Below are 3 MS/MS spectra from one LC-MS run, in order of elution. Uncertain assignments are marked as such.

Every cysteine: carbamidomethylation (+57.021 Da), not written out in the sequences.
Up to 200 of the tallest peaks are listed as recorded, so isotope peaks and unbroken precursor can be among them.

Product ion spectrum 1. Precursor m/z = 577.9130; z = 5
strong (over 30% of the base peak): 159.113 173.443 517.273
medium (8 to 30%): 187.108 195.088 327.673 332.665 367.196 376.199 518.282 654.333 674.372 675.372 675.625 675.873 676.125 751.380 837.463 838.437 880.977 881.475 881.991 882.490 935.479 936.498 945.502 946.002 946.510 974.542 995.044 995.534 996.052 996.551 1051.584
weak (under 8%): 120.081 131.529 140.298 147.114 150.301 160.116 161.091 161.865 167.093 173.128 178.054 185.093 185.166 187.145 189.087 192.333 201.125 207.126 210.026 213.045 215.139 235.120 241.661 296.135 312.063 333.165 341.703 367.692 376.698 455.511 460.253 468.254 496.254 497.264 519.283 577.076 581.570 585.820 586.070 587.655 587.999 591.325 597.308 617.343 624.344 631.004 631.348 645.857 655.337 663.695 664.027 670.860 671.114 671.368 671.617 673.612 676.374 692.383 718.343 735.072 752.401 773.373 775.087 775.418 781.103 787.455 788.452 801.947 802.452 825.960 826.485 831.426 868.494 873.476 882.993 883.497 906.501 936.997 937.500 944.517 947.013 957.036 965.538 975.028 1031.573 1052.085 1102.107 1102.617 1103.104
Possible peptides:
#1 SVTSLGHTLVESALTRPSLPSPHGTSPR via the M+1 peak | 99%
From protein: Coiled-coil domain-containing protein 13 (Ccdc13, D3YV10)
Position in protein: 501-528
Measured neutral mass: 2884.529 Da (M+1 peak)
Annotated peaks: 159.113 -> a2; 160.116 -> a2 isotope; 161.091 -> int TS-28; 167.093 -> int GH-28; 173.128 -> int VT-28; 185.093 -> int PS; 187.108 -> b2; 187.145 -> int TL-28; 189.087 -> int TS; 195.088 -> int GH; 201.125 -> int VT; 207.126 -> int PH-28; 215.139 -> int TL; 235.120 -> int PH; 296.135 -> int GHT; 327.673 -> y6(2+); 367.196 -> y7-18(2+); 367.692 -> y7-17(2+); 376.199 -> y7(2+); 376.698 -> y7(2+) isotope; 460.253 -> y4; 497.264 -> y14(3+); 517.273 -> y5; 587.655 -> y17(3+); 597.308 -> b12-18(2+); 654.333 -> y6; 655.337 -> y6 isotope; 663.695 -> y19(3+); 664.027 -> y19(3+) isotope; 735.072 -> y21(3+); 751.380 -> y7; 801.947 -> y15(2+); 802.452 -> y15(2+) isotope; 837.463 -> y16(2+); 838.437 -> y8; 880.977 -> y17(2+); 881.475 -> y17(2+) isotope; 935.479 -> y9; 936.498 -> y18-18(2+); 936.997 -> y18-18(2+) isotope; 937.500 -> y18-18(2+) 2nd isotope; 945.502 -> y18(2+); 946.002 -> y18(2+) isotope; 946.510 -> y18(2+) 2nd isotope; 947.013 -> y18(2+) 3rd isotope; 995.044 -> y19(2+); 1051.584 -> y20(2+); 1052.085 -> y20(2+) isotope; 1102.107 -> y21(2+); 1102.617 -> y21(2+) isotope

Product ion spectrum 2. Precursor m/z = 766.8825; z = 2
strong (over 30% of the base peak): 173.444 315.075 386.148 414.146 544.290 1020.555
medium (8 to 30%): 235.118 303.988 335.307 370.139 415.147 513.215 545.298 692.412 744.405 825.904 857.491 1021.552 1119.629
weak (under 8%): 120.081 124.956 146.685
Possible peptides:
#1 CGN[Ammonia-loss]VVYISIPHYK | 75%
Measured neutral mass: 1531.750 Da
Annotated peaks: 235.118 -> int PH; 315.075 -> b3; 386.148 -> a4; 414.146 -> b4; 415.147 -> b4 isotope; 513.215 -> b5; 544.290 -> y4; 545.298 -> y4 isotope; 744.405 -> y6; 857.491 -> y7; 1020.555 -> y8; 1021.552 -> y8 isotope; 1119.629 -> y9

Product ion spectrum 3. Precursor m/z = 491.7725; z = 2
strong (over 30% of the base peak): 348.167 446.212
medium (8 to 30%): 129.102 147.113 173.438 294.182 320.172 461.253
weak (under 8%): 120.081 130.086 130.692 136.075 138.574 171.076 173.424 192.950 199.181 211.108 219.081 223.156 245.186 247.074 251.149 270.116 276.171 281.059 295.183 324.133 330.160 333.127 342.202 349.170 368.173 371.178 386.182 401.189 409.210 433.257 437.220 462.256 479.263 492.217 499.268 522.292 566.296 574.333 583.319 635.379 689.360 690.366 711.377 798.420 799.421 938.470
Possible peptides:
#1 LN[Ammonia-loss]HLLDFK | 75%
Measured neutral mass: 981.530 Da
Annotated peaks: 120.081 -> imm. F; 129.102 -> y1-18; 130.086 -> y1-17; 147.113 -> y1; 211.108 -> b2; 276.171 -> y2-18; 294.182 -> y2; 295.183 -> y2 isotope; 320.172 -> a3; 330.160 -> b3-18; 342.202 -> int LLD; 348.167 -> b3; 349.170 -> b3 isotope; 409.210 -> y3; 433.257 -> a4; 461.253 -> b4; 462.256 -> b4 isotope; 479.263 -> int HLLD; 522.292 -> y4; 574.333 -> b5; 635.379 -> y5; 689.360 -> b6; 690.366 -> b6 isotope

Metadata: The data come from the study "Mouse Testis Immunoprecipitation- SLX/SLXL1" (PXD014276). Origin (species): Mus musculus. Sample details: material: testis lysate; treatment: SLX/SLXL1 antibody immunoprecipitation. Protease: trypsin. Fragmented using HCD.